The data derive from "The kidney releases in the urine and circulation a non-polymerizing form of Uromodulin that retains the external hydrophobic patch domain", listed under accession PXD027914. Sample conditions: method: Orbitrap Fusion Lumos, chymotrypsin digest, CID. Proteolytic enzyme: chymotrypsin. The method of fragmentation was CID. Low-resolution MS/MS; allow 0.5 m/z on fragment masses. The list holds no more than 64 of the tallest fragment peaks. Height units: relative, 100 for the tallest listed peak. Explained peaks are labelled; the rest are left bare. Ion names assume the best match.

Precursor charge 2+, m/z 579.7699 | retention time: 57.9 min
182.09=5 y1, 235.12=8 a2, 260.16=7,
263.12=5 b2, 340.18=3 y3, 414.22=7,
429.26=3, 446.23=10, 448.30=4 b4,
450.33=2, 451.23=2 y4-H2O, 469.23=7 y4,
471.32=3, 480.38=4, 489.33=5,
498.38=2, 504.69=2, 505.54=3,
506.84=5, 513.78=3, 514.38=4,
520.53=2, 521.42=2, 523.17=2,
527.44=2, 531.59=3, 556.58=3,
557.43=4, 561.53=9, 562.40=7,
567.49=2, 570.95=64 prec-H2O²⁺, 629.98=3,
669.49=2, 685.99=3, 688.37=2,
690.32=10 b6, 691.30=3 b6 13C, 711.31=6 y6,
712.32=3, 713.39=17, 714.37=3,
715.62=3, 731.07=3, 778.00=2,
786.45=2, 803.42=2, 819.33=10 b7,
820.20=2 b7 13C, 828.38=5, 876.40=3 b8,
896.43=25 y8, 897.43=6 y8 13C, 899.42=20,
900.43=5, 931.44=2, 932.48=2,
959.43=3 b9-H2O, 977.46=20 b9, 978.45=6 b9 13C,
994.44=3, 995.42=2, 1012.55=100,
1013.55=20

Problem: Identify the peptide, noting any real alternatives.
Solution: {"DFGKLEEGTY": 0.99}

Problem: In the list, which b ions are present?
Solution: b2, b4, b6, b7, b8 and b9.

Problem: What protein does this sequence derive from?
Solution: Immunoglobulin superfamily containing leucine-rich repeat protein (ISLR, O14498), residues 316 to 325.